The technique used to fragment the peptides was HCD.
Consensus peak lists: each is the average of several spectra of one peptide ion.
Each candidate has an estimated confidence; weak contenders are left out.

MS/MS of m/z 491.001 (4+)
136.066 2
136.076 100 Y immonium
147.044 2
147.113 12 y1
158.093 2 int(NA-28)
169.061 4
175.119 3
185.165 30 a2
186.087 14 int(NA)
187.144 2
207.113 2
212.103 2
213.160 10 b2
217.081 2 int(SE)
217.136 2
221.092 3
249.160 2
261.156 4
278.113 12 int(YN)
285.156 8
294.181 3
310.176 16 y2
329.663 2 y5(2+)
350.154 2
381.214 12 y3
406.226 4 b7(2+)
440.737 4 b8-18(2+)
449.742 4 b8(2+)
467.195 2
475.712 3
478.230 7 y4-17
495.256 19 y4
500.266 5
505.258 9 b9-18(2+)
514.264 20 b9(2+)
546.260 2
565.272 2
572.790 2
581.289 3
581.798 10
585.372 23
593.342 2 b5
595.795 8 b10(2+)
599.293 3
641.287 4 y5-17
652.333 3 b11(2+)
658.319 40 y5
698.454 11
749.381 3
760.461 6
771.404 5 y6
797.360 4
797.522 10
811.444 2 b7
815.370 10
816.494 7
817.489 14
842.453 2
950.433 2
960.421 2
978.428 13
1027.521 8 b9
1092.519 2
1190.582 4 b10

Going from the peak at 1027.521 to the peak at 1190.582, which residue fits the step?
The gap is 163.061, which matches tyrosine (Y), residue mass 163.063.

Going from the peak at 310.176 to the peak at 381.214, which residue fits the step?
The difference is 71.038, which corresponds to alanine (A), residue mass 71.037.

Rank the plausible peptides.
VIKN[Deamidated]HFASEYIYNAYK
Match confidence: 0.99

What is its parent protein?
Bifunctional aldehyde-alcohol dehydrogenase AdhE (adhE, P0A9Q7), residues 66 to 81.